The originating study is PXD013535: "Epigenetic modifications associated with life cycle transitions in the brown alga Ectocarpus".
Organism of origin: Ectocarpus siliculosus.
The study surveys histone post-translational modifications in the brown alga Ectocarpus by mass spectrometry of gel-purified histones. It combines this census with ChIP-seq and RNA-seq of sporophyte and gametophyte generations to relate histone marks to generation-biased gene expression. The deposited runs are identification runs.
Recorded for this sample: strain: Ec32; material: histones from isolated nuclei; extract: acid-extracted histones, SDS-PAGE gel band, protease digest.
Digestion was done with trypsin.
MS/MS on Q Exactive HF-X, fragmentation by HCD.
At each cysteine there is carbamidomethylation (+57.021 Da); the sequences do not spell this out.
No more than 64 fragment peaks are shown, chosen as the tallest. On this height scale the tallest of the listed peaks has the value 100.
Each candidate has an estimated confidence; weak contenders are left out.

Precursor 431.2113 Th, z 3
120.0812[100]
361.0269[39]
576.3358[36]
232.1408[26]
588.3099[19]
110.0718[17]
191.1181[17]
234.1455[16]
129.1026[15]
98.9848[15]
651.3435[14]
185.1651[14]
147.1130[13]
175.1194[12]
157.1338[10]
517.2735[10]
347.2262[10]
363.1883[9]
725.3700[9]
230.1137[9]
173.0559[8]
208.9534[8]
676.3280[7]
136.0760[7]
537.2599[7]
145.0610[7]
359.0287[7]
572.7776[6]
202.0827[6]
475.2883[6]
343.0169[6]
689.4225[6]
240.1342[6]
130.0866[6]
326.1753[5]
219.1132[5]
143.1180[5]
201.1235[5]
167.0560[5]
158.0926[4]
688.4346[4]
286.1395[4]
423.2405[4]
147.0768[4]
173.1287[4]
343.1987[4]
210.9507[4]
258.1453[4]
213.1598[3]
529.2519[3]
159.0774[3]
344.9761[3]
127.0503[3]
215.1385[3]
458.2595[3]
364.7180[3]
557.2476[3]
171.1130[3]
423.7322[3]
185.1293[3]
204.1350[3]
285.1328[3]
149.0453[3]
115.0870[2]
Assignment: FASNFHAAVDGR
Match confidence: 0.99
Modified residues: none; Molecular formula: C57H82N18O17; Theoretical neutral mass: 1290.6105 Da; Mass error: +1.2 ppm; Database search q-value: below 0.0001; Protein's organism: Ectocarpus siliculosus; Measured neutral mass: 1290.612 Da; Order not shown by the fragments: S3-F5, A8-D10
Ions assigned:
120.0812[100] [F immonium]
361.0269[39] [unassigned]
576.3358[36] [unassigned]
232.1408[26] [y2+]
588.3099[19] [y6+]
110.0718[17] [H immonium]
191.1181[17] [a2+]
234.1455[16] [unassigned]
129.1026[15] [unassigned]
98.9848[15] [unassigned]
651.3435[14] [unassigned]
185.1651[14] [unassigned]
147.1130[13] [unassigned]
175.1194[12] [y1+]
157.1338[10] [unassigned]
517.2735[10] [y5+]
347.2262[10] [unassigned]
363.1883[9] [y7++]
725.3700[9] [y7+]
230.1137[9] [unassigned]
173.0559[8] [unassigned]
208.9534[8] [unassigned]
676.3280[7] [unassigned]
136.0760[7] [unassigned]
537.2599[7] [y10++]
145.0610[7] [unassigned]
359.0287[7] [unassigned]
572.7776[6] [y11++]
202.0827[6] [unassigned]
475.2883[6] [unassigned]
343.0169[6] [unassigned]
689.4225[6] [unassigned]
240.1342[6] [unassigned]
130.0866[6] [unassigned]
326.1753[5] [unassigned]
219.1132[5] [b2+]
143.1180[5] [unassigned]
201.1235[5] [unassigned]
167.0560[5] [unassigned]
158.0926[4] [y1-NH3+]
688.4346[4] [unassigned]
286.1395[4] [unassigned]
423.2405[4] [unassigned]
147.0768[4] [unassigned]
173.1287[4] [unassigned]
343.1987[4] [unassigned]
210.9507[4] [unassigned]
258.1453[4] [unassigned]
213.1598[3] [unassigned]
529.2519[3] [unassigned]
159.0774[3] [unassigned]
344.9761[3] [unassigned]
127.0503[3] [unassigned]
215.1385[3] [unassigned]
458.2595[3] [unassigned]
364.7180[3] [unassigned]
557.2476[3] [unassigned]
171.1130[3] [unassigned]
423.7322[3] [unassigned]
185.1293[3] [unassigned]
204.1350[3] [unassigned]
285.1328[3] [unassigned]
149.0453[3] [unassigned]
115.0870[2] [unassigned]
Probable second peptide in the scan: DGLTQLSK, 2+, precursor 431.24. Ions: 147.1130 = y1+, 173.0559 = b2+, 234.1455 = y2+, 286.1395 = b3+, 347.2262 = y3+, 475.2883 = y4+, 576.3358 = y5+, 689.4225 = y6+